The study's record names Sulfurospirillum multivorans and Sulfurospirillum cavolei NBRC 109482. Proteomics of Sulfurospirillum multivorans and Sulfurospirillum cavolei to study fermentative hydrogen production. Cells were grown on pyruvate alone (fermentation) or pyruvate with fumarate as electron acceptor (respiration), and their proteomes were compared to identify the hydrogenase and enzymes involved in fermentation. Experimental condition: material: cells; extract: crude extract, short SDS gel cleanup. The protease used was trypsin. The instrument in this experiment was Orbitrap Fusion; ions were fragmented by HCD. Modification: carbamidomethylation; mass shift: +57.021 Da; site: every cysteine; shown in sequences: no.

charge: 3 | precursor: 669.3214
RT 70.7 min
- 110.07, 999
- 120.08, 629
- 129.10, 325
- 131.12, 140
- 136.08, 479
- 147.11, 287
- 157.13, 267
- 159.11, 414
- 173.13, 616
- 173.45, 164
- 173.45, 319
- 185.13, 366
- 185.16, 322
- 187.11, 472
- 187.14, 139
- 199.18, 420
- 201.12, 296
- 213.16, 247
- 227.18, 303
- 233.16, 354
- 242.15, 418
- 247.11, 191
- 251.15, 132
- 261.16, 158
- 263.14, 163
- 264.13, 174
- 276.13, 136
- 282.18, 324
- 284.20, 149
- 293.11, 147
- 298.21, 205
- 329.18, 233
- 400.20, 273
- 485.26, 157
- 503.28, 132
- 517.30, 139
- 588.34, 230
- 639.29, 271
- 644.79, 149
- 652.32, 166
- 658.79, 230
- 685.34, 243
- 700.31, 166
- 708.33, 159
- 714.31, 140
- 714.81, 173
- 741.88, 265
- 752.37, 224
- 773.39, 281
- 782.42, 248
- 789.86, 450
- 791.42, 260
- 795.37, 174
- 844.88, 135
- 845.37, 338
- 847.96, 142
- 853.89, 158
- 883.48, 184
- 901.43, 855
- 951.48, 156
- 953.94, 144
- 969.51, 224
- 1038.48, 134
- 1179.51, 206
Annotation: [(110.07, "imm(H)"), (120.08, "imm(F)"), (136.08, "imm(Y)"), (159.11, "a(2)"), (187.11, "b(2)"), (263.14, "y(2)"), (282.18, "b(3)-H2O"), (329.18, "int(SIQ)"), (400.20, "y(3)"), (639.29, "y(5)-H2O"), (708.33, "y(11)^2"), (752.37, "int(PFEQHL)"), (789.86, "y(12)^2"), (795.37, "b(13)-NH3^2"), (844.88, "y(13)-H2O^2"), (845.37, "y(13)-NH3^2"), (853.89, "y(13)^2"), (901.43, "y(7)"), (953.94, "y(15)^2"), (1038.48, "y(8)")]
Best hit: VSIQYEFTHPFEQHLM
Confidence in the match: near certain
Modified residues: none
Monoisotopic mass: 2004.9404 Da
Mass error: +1.0 ppm
Bond coverage: 9 of 15
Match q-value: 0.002
Protein: Periplasmic component of nickel/cobalt ECF transporter, NikK (SMUL_1631, A0AA86AMC1)
Position in protein: 36-51
Taxon: Sulfurospirillum multivorans
Precursor neutral mass: 2004.942 Da
Order not fixed by the main ion series: E6-T8, P10-Q13, L15-M16